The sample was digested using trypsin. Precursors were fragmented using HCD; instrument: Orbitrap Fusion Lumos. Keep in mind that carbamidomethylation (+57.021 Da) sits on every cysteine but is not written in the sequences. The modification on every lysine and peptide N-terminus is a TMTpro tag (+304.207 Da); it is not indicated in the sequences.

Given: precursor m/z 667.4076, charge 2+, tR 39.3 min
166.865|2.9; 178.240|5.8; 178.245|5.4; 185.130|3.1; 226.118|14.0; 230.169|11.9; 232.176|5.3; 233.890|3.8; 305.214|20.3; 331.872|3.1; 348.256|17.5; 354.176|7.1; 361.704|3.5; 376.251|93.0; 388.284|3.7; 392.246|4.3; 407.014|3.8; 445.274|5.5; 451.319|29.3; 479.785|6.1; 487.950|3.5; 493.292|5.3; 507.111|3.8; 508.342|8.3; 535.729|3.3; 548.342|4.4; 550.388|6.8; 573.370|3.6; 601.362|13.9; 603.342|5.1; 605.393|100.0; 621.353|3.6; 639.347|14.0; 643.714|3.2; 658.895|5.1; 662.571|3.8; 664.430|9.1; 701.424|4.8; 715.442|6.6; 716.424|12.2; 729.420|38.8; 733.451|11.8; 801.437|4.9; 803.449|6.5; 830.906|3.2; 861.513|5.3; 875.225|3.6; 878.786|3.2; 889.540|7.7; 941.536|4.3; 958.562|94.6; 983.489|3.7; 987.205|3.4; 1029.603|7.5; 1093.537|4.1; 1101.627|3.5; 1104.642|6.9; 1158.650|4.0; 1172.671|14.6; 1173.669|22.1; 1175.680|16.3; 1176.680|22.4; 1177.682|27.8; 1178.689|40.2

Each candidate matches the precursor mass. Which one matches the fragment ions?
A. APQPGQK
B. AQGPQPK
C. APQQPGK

Choose C, APQQPGK.

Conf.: 99%
Fragment assignments:
  226.118 internal PQ
  305.214 intact tag
  348.256 a1+
  354.176 internal PQQ
  376.251 b1+
  451.319 y1+
  479.785 y6++
  508.342 y2+
  573.370 a3+
  601.362 b3+
  605.393 y3+
  658.895 precursor-NH3++
  701.424 a4+
  715.442 y4-H2O+
  716.424 y4-NH3+
  729.420 b4+
  733.451 y4+
  861.513 y5+
  941.536 y6-NH3+
  958.562 y6+